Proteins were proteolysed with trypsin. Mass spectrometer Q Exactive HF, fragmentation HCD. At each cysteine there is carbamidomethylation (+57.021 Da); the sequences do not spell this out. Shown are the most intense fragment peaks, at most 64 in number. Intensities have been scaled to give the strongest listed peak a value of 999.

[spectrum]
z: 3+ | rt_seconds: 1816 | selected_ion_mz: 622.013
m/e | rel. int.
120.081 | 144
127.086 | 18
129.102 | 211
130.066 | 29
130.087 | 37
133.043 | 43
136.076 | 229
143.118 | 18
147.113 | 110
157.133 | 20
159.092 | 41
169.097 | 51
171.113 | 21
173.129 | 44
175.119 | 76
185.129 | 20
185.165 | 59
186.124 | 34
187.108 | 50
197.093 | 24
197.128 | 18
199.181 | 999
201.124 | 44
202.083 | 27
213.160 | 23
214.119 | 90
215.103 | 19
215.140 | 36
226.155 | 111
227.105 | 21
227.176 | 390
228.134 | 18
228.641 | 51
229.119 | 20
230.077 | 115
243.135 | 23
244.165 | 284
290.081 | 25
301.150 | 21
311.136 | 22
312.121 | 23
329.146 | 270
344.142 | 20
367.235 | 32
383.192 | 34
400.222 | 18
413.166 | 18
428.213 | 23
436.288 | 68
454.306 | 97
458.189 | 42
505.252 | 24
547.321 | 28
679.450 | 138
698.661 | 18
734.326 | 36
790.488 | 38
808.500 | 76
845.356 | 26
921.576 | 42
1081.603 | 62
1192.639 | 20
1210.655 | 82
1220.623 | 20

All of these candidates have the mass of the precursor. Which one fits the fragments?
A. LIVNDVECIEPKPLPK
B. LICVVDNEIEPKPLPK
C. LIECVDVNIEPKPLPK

A fits best.

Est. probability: 0.99
Explained peaks:
199.181: a(2)
227.176: b(2)
244.165: y(2)
329.146: VND internal
129.102: y(1)-H2O
679.450: y(6)
230.077: ND internal
226.155: y(2)-H2O
147.113: y(1)
454.306: y(4)
214.119: VN internal
1210.655: y(10)
808.500: y(7)
436.288: y(4)-H2O
1081.603: y(9)
185.165: IV-CO internal
187.108: DV-CO internal
201.124: VE-CO internal
133.043: imm. C(cam)
921.576: y(8)
458.189: NDVE internal
790.488: y(7)-H2O
130.087: y(1)-NH3
215.140: IE-CO internal
186.124: VN-CO internal
202.083: ND-CO internal
290.081: EC internal
243.135: IE internal
428.213: VNDV internal
213.160: IV internal
344.142: DVE internal
229.119: VE internal
1192.639: y(10)-H2O
215.103: DV internal